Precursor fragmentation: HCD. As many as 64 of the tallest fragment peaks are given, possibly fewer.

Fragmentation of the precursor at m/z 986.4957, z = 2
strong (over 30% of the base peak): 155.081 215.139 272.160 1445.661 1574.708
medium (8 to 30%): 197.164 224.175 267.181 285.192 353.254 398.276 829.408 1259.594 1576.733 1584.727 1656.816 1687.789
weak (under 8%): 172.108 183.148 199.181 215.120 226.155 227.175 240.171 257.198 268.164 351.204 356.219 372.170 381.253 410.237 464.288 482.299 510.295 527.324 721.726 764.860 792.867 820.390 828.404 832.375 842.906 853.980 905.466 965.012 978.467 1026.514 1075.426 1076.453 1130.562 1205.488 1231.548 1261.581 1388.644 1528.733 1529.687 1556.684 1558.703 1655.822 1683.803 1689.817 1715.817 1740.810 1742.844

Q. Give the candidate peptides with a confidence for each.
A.
* [+43.0058]-KLLEGEEC[+57.0215]RLSGEGVGPV (prob. 99%)

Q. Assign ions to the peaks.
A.
mz,ion
215.139,y2
272.160,y3
1130.562,y11
1259.594,y12
1388.644,y13
1445.661,y14
1574.708,y15
1687.789,y16
172.108,b1
285.192,b2
398.276,b3
267.181,b2-H2O
268.164,b2-NH3
381.253,b3-NH3
510.295,b4-NH3
1584.727,b14-NH3
792.867,b14-NH3^2
1683.803,b15-NH3
1740.810,b16-NH3
257.198,a2
155.081,internal GP
199.181,internal LL-CO
227.175,internal LL
356.219,internal LLE

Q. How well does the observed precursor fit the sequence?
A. Taking 986.4938 as the calculated m/z, the error equals +1.9 ppm.

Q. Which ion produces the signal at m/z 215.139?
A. m/z 215.139 represents y2, namely the last 2 residues (PV), charge 1+.